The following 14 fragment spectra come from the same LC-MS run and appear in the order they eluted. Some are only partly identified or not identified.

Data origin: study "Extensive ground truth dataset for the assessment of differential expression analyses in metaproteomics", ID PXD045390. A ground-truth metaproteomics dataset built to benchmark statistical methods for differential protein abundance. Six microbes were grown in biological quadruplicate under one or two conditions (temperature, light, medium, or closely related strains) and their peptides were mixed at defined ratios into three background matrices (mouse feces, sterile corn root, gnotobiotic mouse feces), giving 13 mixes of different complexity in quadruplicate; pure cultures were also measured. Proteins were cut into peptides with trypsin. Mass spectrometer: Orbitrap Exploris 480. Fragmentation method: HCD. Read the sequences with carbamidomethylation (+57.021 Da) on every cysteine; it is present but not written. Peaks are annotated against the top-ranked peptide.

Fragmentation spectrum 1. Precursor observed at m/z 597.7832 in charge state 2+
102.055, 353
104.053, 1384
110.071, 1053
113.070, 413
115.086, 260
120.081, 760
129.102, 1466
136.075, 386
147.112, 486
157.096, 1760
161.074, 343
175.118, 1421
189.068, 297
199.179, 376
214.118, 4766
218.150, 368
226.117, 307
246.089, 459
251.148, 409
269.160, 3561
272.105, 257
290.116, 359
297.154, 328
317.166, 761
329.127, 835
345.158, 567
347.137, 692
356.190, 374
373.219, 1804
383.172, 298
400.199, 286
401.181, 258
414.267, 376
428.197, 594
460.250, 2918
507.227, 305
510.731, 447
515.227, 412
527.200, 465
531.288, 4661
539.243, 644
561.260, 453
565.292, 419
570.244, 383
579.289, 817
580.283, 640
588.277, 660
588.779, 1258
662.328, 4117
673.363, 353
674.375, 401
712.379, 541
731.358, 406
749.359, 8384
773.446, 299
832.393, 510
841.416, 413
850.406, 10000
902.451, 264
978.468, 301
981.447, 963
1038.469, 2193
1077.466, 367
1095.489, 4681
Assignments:
m/z 175.118: y1
m/z 373.219: y3
m/z 460.250: y4
m/z 531.288: y5
m/z 662.328: y6
m/z 749.359: y7
m/z 850.406: y8
m/z 981.447: y9
m/z 1038.469: y10
m/z 1095.489: y11
m/z 157.096: b2
m/z 214.118: b3
m/z 345.158: b4
m/z 356.190: y3-NH3
m/z 832.393: y8-H2O
m/z 510.731: y10-H2O^2
m/z 539.243: y11-H2O^2
m/z 428.197: b5-H2O
m/z 515.227: b6-H2O
m/z 129.102: a2
m/z 317.166: a4
m/z 588.779: precursor-H2O^2
m/z 161.074: internal-GM-CO
m/z 189.068: internal-GM
m/z 246.089: internal-GGM
m/z 272.105: internal-GMT-H2O
m/z 290.116: internal-GMT
m/z 347.137: internal-GGMT
m/z 104.053: immonium M
Rank 1: VGGMTSMASPTR
Reliability: 0.99

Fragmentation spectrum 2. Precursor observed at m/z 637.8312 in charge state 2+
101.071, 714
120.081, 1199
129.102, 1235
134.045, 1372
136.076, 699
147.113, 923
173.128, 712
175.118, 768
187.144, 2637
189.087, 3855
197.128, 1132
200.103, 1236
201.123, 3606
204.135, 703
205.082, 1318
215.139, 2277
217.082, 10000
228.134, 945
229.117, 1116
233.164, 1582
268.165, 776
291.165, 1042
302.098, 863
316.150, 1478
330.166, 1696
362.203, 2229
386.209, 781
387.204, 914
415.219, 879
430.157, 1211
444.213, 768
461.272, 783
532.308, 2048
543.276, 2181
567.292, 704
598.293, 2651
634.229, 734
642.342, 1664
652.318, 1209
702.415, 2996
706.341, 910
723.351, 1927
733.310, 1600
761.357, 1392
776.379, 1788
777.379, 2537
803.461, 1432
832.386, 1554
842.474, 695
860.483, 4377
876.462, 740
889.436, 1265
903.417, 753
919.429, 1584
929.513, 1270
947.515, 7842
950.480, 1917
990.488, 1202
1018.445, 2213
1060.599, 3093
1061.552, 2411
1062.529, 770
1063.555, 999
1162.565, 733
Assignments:
m/z 147.113: y1
m/z 776.379: y8
m/z 215.139: b2
m/z 129.102: y1-H2O
m/z 415.219: y4-NH3
m/z 197.128: b2-H2O
m/z 268.165: b3-H2O
m/z 187.144: a2
Rank 1: ITANVADASGDLK
Reliability: 0.90
Probable second peptide in the scan: VTDVQVAQDDAD, charge 2, m/z 638.29; its peaks: y1 134.045, b2 201.123, y2 205.082, b3 316.150, b5 543.276, y6 634.229, b6 642.342

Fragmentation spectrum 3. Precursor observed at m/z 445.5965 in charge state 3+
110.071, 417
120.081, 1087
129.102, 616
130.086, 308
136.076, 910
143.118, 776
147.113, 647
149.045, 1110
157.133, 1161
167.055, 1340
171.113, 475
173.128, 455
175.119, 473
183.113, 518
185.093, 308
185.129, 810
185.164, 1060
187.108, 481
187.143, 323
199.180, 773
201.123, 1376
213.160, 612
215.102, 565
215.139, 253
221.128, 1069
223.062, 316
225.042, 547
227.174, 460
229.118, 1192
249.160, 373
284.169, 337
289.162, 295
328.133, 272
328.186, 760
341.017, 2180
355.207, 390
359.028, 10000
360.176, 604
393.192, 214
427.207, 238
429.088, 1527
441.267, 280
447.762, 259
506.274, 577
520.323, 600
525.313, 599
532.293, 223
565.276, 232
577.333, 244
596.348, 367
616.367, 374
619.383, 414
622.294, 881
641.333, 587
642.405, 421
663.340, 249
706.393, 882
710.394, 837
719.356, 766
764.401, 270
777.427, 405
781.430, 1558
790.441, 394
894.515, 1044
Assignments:
m/z 147.113: y1
m/z 284.169: y2
m/z 355.207: y3
m/z 525.313: y5
m/z 596.348: y6
m/z 710.394: y7
m/z 781.430: y8
m/z 894.515: y9
m/z 447.762: y9^2
m/z 229.118: b2
m/z 328.186: b3
m/z 441.267: b4
m/z 129.102: y1-H2O
m/z 130.086: y1-NH3
m/z 764.401: y8-NH3
m/z 201.123: a2
m/z 110.071: immonium H
Rank 1: LDVIIANAGIAHK
Reliability: 0.99

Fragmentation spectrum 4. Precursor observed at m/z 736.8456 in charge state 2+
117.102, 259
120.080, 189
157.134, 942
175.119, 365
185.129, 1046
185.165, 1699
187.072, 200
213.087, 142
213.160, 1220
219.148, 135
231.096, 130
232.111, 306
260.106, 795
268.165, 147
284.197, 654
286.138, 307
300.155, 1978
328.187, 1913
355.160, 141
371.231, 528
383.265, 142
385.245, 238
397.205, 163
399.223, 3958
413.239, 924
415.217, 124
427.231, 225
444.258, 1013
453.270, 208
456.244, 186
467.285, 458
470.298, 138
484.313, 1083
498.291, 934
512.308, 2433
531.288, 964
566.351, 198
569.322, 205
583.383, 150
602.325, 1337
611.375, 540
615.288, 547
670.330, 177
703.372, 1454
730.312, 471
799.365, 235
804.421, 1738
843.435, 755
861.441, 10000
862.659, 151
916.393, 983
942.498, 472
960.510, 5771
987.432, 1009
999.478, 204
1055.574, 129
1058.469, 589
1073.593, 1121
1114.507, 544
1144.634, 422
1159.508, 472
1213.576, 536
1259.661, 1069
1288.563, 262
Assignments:
m/z 175.119: y1
m/z 615.288: y5
m/z 730.312: y6
m/z 916.393: y7
m/z 987.432: y8
m/z 1058.469: y9
m/z 1159.508: y10
m/z 1288.563: y11
m/z 185.129: b2
m/z 415.217: b4
m/z 397.205: b4-H2O
m/z 157.134: a2
Rank 1: ALETAAWDGGYYR
Reliability: 0.90
Probable second peptide in the scan: VLDALVGTTASPATR, charge 2, m/z 736.41; its peaks: b2 213.160, b3 328.187, b4 399.223, y4 444.258, b5 512.308, y5 531.288, y6 602.325, b6 611.375, y7 703.372, y8 804.421, y9 861.441, y10 960.510, y11 1073.593, y12 1144.634, y13 1259.661

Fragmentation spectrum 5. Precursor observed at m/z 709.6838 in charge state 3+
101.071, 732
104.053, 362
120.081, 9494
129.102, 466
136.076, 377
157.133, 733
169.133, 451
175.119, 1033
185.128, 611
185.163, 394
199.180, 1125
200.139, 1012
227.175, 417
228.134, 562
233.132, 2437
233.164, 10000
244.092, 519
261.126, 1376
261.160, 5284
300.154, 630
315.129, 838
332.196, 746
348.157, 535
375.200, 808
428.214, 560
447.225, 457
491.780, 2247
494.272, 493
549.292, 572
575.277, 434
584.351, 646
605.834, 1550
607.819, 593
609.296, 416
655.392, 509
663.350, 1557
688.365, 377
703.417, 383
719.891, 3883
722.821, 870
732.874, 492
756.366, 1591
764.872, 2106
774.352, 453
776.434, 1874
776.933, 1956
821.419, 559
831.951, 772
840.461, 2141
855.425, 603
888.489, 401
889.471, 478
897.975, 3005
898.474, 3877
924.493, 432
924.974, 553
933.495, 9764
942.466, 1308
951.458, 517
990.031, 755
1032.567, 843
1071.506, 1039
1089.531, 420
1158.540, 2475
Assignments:
m/z 175.119: y1
m/z 774.352: y7
m/z 722.821: y12^2
m/z 227.175: b2
m/z 199.180: a2
m/z 101.071: immonium Q
m/z 136.076: immonium Y
Rank 1: LITQNLPSYWHGWSPDGR
Reliability: 0.60
Probable second peptide in the scan: M[+15.9949]LSESVFDAFTR, charge 2, m/z 709.83; its peaks: b2 261.126, b3 348.157, y4 494.272, y5 609.296, y6 756.366, y8 942.466, y9 1071.506, y10 1158.540

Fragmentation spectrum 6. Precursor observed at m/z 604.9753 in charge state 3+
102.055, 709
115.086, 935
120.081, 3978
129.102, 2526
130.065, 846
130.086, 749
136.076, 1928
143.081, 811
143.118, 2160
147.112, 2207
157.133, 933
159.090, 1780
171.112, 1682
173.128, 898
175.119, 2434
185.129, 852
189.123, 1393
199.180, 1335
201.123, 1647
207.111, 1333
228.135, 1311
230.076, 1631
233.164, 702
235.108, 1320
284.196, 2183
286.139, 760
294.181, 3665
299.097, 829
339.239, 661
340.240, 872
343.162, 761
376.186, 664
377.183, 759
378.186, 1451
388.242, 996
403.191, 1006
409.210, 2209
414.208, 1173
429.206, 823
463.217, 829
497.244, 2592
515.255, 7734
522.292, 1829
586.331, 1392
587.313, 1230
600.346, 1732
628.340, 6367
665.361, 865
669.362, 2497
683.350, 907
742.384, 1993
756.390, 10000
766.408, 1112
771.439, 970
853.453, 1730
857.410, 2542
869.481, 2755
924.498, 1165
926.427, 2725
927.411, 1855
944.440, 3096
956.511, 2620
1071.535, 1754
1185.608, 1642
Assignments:
m/z 147.112: y1
m/z 294.181: y2
m/z 409.210: y3
m/z 522.292: y4
m/z 669.362: y5
m/z 756.390: y6
m/z 869.481: y7
m/z 956.511: y8
m/z 1071.535: y9
m/z 414.208: b4
m/z 515.255: b5
m/z 628.340: b6
m/z 742.384: b7
m/z 857.410: b8
m/z 429.206: b8^2
m/z 944.440: b9
m/z 129.102: y1-H2O
m/z 130.086: y1-NH3
m/z 497.244: b5-H2O
m/z 926.427: b9-H2O
m/z 927.411: b9-NH3
m/z 600.346: a6
m/z 173.128: internal-SL-CO
m/z 201.123: internal-SL
m/z 207.111: internal-SF-CO
m/z 228.135: internal-IN
m/z 230.076: internal-ND
m/z 235.108: internal-SF
m/z 343.162: internal-IND
m/z 376.186: internal-FLD
m/z 463.217: internal-SFLD
m/z 120.081: immonium F
Rank 1: RADATINDSLSFLDFK
Reliability: 0.99
Probable second peptide in the scan: GDLAGLMTLYR, charge 2, m/z 605.32; its peaks: y1 175.119, b3 286.139, y5 683.350, y7 853.453, y8 924.498

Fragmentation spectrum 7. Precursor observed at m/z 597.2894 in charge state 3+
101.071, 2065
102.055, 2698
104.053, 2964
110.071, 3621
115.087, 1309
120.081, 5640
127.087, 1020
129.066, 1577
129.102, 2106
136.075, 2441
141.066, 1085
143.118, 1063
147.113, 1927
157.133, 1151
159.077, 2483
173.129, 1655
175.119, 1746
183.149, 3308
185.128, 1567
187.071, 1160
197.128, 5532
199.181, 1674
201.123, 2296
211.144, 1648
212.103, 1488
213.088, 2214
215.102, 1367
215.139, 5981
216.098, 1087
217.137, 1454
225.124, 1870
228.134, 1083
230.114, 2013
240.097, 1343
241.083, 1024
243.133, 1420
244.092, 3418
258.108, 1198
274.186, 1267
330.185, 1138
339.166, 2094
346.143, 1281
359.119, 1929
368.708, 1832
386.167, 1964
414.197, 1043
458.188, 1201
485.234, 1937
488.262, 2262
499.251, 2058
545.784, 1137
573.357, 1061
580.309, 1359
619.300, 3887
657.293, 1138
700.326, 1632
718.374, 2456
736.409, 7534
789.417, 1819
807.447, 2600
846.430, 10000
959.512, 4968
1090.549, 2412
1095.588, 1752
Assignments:
m/z 147.113: y1
m/z 488.262: y4
m/z 619.300: y5
m/z 718.374: y6
m/z 789.417: y7
m/z 846.430: y8
m/z 959.512: y9
m/z 1090.549: y10
m/z 545.784: y10^2
m/z 243.133: b2
m/z 700.326: b6
m/z 129.102: y1-H2O
m/z 225.124: b2-H2O
m/z 339.166: b3-H2O
m/z 102.055: a1
m/z 215.139: a2
m/z 101.071: internal-GA-CO
m/z 129.066: internal-GA
m/z 215.102: internal-DV
m/z 216.098: internal-NE-CO
m/z 228.134: internal-LN
m/z 244.092: internal-NE
m/z 346.143: internal-DVM
m/z 359.119: internal-NED
m/z 458.188: internal-NEDV
m/z 104.053: immonium M
m/z 110.071: immonium H
m/z 120.081: immonium F
Rank 1: ELNEDVMLGAVMFGHK
Reliability: 0.99

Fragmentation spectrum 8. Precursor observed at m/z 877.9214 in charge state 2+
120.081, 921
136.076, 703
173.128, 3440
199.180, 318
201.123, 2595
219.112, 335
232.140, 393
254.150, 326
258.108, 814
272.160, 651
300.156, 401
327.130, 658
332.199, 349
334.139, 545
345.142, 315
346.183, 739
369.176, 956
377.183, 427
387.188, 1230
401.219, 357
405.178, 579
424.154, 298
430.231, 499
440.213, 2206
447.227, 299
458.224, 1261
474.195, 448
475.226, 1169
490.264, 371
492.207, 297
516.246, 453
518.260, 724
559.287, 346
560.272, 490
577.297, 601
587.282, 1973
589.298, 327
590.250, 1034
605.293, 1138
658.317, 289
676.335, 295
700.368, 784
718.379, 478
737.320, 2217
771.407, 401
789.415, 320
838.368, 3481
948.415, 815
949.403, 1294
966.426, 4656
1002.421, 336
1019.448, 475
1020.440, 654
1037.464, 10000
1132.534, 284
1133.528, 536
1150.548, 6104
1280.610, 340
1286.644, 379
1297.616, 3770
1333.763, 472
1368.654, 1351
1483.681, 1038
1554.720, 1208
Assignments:
m/z 232.140: y2
m/z 346.183: y3
m/z 475.226: y4
m/z 590.250: y5
m/z 737.320: y6
m/z 838.368: y7
m/z 966.426: y8
m/z 1037.464: y9
m/z 1150.548: y10
m/z 1297.616: y11
m/z 1368.654: y12
m/z 1483.681: y13
m/z 1554.720: y14
m/z 201.123: b2
m/z 272.160: b3
m/z 387.188: b4
m/z 458.224: b5
m/z 605.293: b6
m/z 718.379: b7
m/z 789.415: b8
m/z 1280.610: b12
m/z 948.415: y8-H2O
m/z 949.403: y8-NH3
m/z 1019.448: y9-H2O
m/z 1020.440: y9-NH3
m/z 1132.534: y10-H2O
m/z 1133.528: y10-NH3
m/z 254.150: b3-H2O
m/z 369.176: b4-H2O
m/z 440.213: b5-H2O
m/z 587.282: b6-H2O
m/z 700.368: b7-H2O
m/z 771.407: b8-H2O
m/z 173.128: a2
m/z 430.231: a5
m/z 577.297: a6
m/z 219.112: internal-AF
m/z 258.108: internal-ADA
m/z 300.156: internal-IAD
m/z 332.199: internal-AFL
m/z 334.139: internal-DAF
m/z 377.183: internal-QTF
m/z 405.178: internal-ADAF
m/z 492.207: internal-QTFD
m/z 120.081: immonium F
Rank 1: SIADAFLAQTFDENGR
Reliability: 0.99

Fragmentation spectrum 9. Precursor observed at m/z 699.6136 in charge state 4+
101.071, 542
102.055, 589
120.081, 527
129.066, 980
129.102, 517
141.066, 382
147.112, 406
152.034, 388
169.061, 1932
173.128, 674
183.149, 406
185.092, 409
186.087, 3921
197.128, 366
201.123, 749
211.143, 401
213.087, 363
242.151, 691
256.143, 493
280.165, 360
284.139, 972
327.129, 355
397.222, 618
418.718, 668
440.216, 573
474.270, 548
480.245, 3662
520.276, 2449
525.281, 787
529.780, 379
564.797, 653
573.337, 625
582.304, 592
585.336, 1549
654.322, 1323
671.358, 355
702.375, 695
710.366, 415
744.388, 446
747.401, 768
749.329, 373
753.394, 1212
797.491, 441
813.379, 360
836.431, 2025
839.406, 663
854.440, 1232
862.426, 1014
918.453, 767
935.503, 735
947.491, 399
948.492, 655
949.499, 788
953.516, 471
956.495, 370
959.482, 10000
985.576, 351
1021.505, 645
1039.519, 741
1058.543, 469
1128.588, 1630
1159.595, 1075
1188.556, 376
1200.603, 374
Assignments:
m/z 474.270: y4
m/z 573.337: y5
m/z 702.375: y6
m/z 918.453: y8
m/z 1128.588: y10
m/z 564.797: y10^2
m/z 242.151: b3
m/z 101.071: immonium Q
m/z 102.055: immonium E
Rank 1: AAVAGSLACLEAGAQPSIPLSEEVADRI
Reliability: 0.60

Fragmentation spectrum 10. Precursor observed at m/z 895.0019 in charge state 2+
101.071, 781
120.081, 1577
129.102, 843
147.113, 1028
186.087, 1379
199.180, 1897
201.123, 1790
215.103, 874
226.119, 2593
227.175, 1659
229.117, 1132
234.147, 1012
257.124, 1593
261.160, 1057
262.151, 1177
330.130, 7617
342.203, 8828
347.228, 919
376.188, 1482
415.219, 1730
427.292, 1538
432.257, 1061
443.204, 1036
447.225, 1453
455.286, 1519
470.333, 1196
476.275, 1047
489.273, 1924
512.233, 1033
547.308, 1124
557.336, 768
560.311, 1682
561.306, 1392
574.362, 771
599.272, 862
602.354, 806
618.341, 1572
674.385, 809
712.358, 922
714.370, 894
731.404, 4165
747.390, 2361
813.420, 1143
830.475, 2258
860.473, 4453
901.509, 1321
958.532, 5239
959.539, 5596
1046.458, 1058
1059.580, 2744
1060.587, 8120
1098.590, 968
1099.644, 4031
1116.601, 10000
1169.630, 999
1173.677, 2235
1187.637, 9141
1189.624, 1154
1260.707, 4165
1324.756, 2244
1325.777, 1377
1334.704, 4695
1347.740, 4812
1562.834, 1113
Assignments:
m/z 262.151: y2
m/z 432.257: y4
m/z 674.385: y6
m/z 731.404: y7
m/z 830.475: y8
m/z 901.509: y9
m/z 958.532: y10
m/z 1059.580: y11
m/z 1116.601: y12
m/z 1187.637: y13
m/z 1334.704: y14
m/z 227.175: b2
m/z 342.203: b3
m/z 455.286: b4
m/z 602.354: b5
m/z 1098.590: y12-H2O
m/z 1169.630: y13-H2O
m/z 199.180: a2
m/z 427.292: a4
m/z 574.362: a5
m/z 201.123: internal-LD-CO
m/z 229.117: internal-LD
m/z 261.160: internal-LF
m/z 376.188: internal-DLF
m/z 447.225: internal-DLFA
m/z 489.273: internal-LDLF
m/z 120.081: immonium F
m/z 959.539: y10 13C
Rank 1: ILDLFAGTGAVGLEAVSR
Reliability: 0.90

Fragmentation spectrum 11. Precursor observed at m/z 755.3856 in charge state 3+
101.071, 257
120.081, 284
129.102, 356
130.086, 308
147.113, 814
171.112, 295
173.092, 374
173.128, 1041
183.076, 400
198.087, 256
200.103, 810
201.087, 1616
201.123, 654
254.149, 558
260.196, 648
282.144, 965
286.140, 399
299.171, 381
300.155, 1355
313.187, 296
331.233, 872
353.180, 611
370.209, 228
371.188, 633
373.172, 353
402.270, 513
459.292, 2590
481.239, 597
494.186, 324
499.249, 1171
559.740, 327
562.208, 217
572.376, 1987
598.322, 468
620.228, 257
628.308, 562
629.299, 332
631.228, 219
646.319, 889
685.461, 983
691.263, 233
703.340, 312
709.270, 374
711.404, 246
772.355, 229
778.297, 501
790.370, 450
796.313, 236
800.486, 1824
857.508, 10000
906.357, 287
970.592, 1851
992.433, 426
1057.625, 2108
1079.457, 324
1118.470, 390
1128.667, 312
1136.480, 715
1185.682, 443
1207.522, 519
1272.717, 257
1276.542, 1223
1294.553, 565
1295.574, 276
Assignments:
m/z 147.113: y1
m/z 260.196: y2
m/z 331.233: y3
m/z 402.270: y4
m/z 459.292: y5
m/z 572.376: y6
m/z 685.461: y7
m/z 800.486: y8
m/z 857.508: y9
m/z 970.592: y10
m/z 1057.625: y11
m/z 1128.667: y12
m/z 1185.682: y13
m/z 1272.717: y14
m/z 201.087: b2
m/z 300.155: b3
m/z 371.188: b4
m/z 499.249: b5
m/z 646.319: b6
m/z 703.340: b7
m/z 790.370: b8
m/z 992.433: b10
m/z 1079.457: b11
m/z 1136.480: b12
m/z 1207.522: b13
m/z 1294.553: b14
m/z 129.102: y1-H2O
m/z 130.086: y1-NH3
m/z 183.076: b2-H2O
m/z 282.144: b3-H2O
m/z 353.180: b4-H2O
m/z 481.239: b5-H2O
m/z 628.308: b6-H2O
m/z 772.355: b8-H2O
m/z 1118.470: b12-H2O
m/z 1276.542: b14-H2O
m/z 173.092: a2
m/z 171.112: internal-AV
m/z 173.128: internal-SL-CO
m/z 200.103: internal-AQ
m/z 201.123: internal-SL
m/z 286.140: internal-LGD
m/z 299.171: internal-VAQ
m/z 313.187: internal-LGAA
m/z 370.209: internal-AVAQ
m/z 373.172: internal-SLGD
m/z 101.071: immonium Q
m/z 120.081: immonium F
Rank 1: EAVAQFGSSDSGASLGDILGAALK
Reliability: 0.99

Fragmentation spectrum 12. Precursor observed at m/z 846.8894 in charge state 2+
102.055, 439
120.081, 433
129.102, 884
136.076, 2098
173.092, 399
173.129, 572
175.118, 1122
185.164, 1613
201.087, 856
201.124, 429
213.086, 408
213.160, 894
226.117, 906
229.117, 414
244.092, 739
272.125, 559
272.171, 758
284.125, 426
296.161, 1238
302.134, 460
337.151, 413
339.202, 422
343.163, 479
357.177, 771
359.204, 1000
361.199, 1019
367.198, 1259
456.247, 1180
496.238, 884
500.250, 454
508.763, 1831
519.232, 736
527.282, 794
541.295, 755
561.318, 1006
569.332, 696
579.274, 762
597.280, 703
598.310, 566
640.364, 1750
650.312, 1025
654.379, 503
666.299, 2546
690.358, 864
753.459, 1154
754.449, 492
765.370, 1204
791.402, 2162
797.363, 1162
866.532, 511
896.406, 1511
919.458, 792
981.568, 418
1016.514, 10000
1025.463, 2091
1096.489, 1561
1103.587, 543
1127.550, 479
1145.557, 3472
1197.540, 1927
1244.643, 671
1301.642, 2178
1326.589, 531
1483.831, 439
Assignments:
m/z 175.118: y1
m/z 272.171: y2
m/z 359.204: y3
m/z 519.232: y4
m/z 666.299: y5
m/z 765.370: y6
m/z 896.406: y7
m/z 1025.463: y8
m/z 1096.489: y9
m/z 1197.540: y10
m/z 1326.589: y11
m/z 296.161: b3
m/z 367.198: b4
m/z 496.238: b5
m/z 597.280: b6
m/z 797.363: b8
m/z 579.274: b6-H2O
m/z 650.312: b7-H2O
m/z 339.202: a4
m/z 272.125: internal-AAE
m/z 284.125: internal-AET-H2O
m/z 302.134: internal-AET
m/z 102.055: immonium E
m/z 120.081: immonium F
Rank 1: [-17.0265]-QLAAETAEMVFCSPR
Reliability: 0.99
Probable second peptide in the scan: VLDGAIALLDANAGVEPQTETVWR, charge 3, m/z 846.78; its peaks: b2 213.160, y2 361.199, b5 456.247, b7 640.364, y5 690.358, y6 791.402, b9 866.532, y7 919.458, y8 1016.514, y9 1145.557, y11 1301.642

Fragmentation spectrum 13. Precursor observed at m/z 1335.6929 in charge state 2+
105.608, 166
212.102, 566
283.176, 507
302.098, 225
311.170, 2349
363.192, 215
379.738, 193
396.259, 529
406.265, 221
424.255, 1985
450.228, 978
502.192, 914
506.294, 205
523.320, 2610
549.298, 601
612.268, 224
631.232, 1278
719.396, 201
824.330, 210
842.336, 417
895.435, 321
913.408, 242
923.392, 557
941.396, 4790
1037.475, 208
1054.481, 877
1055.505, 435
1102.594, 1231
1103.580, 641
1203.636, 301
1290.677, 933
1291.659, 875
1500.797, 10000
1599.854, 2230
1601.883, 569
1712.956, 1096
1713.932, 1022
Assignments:
m/z 363.192: y3
m/z 450.228: y4
m/z 549.298: y5
m/z 719.396: y7
m/z 1102.594: y11
m/z 1203.636: y12
m/z 1290.677: y13
m/z 1500.797: y15
m/z 1599.854: y16
m/z 1712.956: y17
m/z 502.192: b5-NH3
m/z 631.232: b6-NH3
m/z 842.336: b8-NH3
m/z 941.396: b9-NH3
m/z 1054.481: b10-NH3
m/z 212.102: internal-PN
m/z 302.098: internal-GDE
m/z 311.170: internal-PNV
m/z 424.255: internal-PNVI
m/z 523.320: internal-PNVIV
Rank 1: QFAGDEPNVIVPISTPSAQAVVSSTR
Reliability: 0.90

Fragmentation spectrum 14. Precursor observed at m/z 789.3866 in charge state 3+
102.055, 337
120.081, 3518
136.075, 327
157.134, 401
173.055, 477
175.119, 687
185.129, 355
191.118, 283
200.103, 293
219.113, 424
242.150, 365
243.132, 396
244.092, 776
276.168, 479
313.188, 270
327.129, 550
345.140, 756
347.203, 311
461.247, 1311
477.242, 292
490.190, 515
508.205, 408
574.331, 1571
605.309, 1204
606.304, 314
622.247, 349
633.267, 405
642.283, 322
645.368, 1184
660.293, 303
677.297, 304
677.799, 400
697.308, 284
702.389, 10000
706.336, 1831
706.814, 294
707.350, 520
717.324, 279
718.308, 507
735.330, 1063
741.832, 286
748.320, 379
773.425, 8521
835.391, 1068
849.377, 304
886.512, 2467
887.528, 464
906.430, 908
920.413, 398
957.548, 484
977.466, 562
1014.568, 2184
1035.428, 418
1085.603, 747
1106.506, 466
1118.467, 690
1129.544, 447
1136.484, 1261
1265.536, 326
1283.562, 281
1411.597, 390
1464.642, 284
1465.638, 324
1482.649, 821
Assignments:
m/z 175.119: y1
m/z 276.168: y2
m/z 477.242: y4
m/z 835.391: y8
m/z 906.430: y9
m/z 977.466: y10
m/z 1106.506: y11
m/z 200.103: b3
m/z 1129.544: b11-H2O
m/z 102.055: immonium E
Rank 1: AAGSLEMWTSILEAAETGANSTR
Reliability: 0.90
Probable second peptide in the scan: DGATYNINADTFAGAIAGALNATR, charge 3, m/z 790.06; its peaks: b2 173.055, b3 244.092, b4 345.140, y3 347.203, y4 461.247, b5 508.205, y5 574.331, b6 622.247, y6 645.368, y7 702.389, b7 735.330, y8 773.425, b8 849.377, y9 886.512, b9 920.413, y10 957.548, y11 1014.568, y12 1085.603, b11 1136.484, b12 1283.562, b15 1482.649